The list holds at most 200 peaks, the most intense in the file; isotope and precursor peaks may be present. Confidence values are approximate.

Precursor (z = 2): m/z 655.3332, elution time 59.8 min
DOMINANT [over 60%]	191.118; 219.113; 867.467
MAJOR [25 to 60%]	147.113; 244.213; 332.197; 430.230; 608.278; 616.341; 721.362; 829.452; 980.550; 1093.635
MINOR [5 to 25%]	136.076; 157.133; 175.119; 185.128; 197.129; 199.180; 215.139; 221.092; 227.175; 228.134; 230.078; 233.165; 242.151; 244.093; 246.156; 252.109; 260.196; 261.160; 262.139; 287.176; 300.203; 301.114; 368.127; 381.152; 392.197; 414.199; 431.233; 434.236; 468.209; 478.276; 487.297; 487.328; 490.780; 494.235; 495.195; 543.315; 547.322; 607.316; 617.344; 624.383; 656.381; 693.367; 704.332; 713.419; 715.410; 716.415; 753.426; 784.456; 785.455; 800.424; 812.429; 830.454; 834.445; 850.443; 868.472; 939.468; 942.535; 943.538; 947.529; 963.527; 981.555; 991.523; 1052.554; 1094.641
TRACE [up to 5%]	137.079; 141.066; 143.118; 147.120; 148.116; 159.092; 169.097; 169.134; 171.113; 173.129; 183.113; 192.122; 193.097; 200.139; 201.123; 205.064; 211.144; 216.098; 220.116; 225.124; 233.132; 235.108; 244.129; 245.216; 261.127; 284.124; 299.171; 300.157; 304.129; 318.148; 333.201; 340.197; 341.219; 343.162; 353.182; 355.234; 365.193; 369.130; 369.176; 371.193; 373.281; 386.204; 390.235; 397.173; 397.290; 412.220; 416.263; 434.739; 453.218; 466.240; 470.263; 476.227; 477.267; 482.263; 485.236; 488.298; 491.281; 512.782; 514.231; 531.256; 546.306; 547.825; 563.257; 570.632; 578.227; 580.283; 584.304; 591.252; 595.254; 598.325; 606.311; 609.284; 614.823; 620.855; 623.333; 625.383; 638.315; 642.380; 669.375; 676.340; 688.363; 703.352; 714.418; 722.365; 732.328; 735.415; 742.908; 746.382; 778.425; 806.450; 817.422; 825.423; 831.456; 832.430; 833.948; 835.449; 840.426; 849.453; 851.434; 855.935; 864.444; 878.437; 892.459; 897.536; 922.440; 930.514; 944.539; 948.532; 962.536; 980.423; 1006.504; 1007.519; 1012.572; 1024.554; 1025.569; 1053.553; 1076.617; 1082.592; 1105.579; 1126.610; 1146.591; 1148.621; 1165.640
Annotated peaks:
y1 +R 175.119
y2 +A 246.156
y4 +GI 416.263
y5 +A 487.297
y6 +E 616.341
y7 +V 715.410
y8 +N 829.452
y9 +L 942.535
y11 +GM[+15.9949] 1146.591
b2 +YG 221.092
b3 +M[+15.9949] 368.127
b5 +LN 595.254
y6-H2O 598.325
y8-NH3 812.429
y10-CH4SO 1025.569
y11-CH4SO 1082.592
b3-CH4SO 304.129
b5-CH4SO 531.256
b5-NH3 578.227
a2 193.097
precursor-CH4SO++ 623.333
imm. Y 136.076
imm. Y iso1 137.079
b3 iso1 369.130
y5 iso1 488.298
y6 iso1 617.344
y7 iso1 716.415
y8 iso1 830.454
y8 iso2 831.456
y9 iso1 943.538
y9 iso2 944.539
Top candidate: YGM[+15.9949]LNVEAGIAR
Est. probability: 90%
Cleavages seen: 10 of 11
Order taken from the database: G9-I10
Apparently also in the isolation window: IANDIAAVIPADK (2+), giving y1 147.113, b2 185.128, y2 262.139, b3 299.171, b4 414.199, y4 430.230, y5 543.315, y6 642.380, y7 713.419, y8 784.456, y9 897.536, y10 1012.572, y11 1126.610

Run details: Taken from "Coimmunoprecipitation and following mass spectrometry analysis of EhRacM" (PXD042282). The sample is from Entamoeba histolytica HM-1:IMSS. Sample details: strain: HM-1:IMSS; material: trophozoites; genotype: empty vector (pEhEx-HA mock); treatment: DSP crosslinking; medium: BIS medium; extract: anti-HA co-immunoprecipitation eluate. The enzyme used for digestion was trypsin. Mass spectrometer used: Orbitrap Fusion Lumos.